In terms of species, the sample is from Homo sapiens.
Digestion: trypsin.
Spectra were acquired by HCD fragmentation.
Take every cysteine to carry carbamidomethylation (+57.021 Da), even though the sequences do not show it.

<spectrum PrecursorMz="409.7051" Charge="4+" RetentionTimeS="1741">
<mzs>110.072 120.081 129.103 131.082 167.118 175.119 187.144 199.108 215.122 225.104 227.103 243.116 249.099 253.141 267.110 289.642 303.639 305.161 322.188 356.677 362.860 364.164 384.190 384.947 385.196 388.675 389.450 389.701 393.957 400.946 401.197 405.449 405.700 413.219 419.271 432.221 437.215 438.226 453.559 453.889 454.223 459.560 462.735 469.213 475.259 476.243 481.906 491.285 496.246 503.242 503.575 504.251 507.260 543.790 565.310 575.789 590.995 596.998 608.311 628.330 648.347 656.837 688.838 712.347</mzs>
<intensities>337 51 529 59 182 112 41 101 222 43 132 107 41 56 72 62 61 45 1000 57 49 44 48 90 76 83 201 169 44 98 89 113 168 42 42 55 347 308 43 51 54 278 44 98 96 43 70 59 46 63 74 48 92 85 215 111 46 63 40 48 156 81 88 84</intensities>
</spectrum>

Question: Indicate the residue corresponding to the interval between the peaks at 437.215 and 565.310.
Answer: The gap is 128.095, which matches lysine (K), residue mass 128.095.

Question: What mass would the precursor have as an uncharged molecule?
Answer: It comes to 1634.791 Da, via (m/z − 1.00728) × 4.

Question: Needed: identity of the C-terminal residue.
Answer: Arginine, R.

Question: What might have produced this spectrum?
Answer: {"KMPEHSTLM(+15.99)KDFR": "99%"}

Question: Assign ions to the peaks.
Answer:
110.072,imm. H
120.081,imm. F
175.119,y1
199.108,internal PE-CO
227.103,internal PE
243.116,b2-NH3
249.099,internal EH-H2O
267.110,internal EH
303.639,b5-NH3^2
305.161,y2-NH3
322.188,y2
356.677,y5^2
364.164,internal PEH
405.449,prec-NH3^4
405.700,prec-NH3^4 iso1
413.219,y6^2
437.215,y3
454.223,b8-NH3^2
459.560,y11^3
462.735,b8^2
469.213,b4-NH3
475.259,y8-CH4SO^2
503.242,y12^3
503.575,y12^3 iso1
504.251,internal LM(+15.99)KD
507.260,y8^2
543.790,y9-CH4SO^2
565.310,y4
575.789,y9^2
648.347,y5-CH4SO
656.837,y11-CH4SO^2
688.838,y11^2
712.347,y5

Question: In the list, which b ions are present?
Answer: b8.